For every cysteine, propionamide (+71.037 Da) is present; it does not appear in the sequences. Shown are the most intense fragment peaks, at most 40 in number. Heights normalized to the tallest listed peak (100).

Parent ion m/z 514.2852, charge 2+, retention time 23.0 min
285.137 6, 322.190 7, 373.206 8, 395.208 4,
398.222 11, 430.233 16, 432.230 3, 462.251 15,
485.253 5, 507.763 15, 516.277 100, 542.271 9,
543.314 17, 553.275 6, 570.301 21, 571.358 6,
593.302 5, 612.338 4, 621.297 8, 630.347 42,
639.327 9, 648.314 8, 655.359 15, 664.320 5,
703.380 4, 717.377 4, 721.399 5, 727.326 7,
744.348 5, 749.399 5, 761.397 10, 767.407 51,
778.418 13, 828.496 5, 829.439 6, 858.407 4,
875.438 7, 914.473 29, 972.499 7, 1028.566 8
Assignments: 373.206: y3; 430.233: y4; 543.314: y5; 630.347: y6; 767.407: y7; 914.473: y8; 398.222: b3; 485.253: b4; 655.359: b6; 612.338: y6-H2O; 749.399: y7-H2O; 432.230: b8-H2O 2+; 285.137: FH internal; 395.208: HSLG internal
Suggested sequence: IFHSLGPEK
P(correct): 0.99
Not ruled out: -
Modifications: none
Theoretical neutral mass: 1026.5498 Da
Error: +5.8 ppm
Backbone bonds with an ion: 6 of 8
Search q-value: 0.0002
Protein's organism: Homo sapiens
Neutral mass: 1026.556 Da
Stretches of unproven order: P7-K9

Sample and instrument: The analysed material came from Homo sapiens. Sample details: material: cerebral cortex; clinical group: chronic traumatic encephalopathy; extract: sarkosyl-insoluble fraction. The protease used was trypsin. The instrument in this experiment was timsTOF Pro.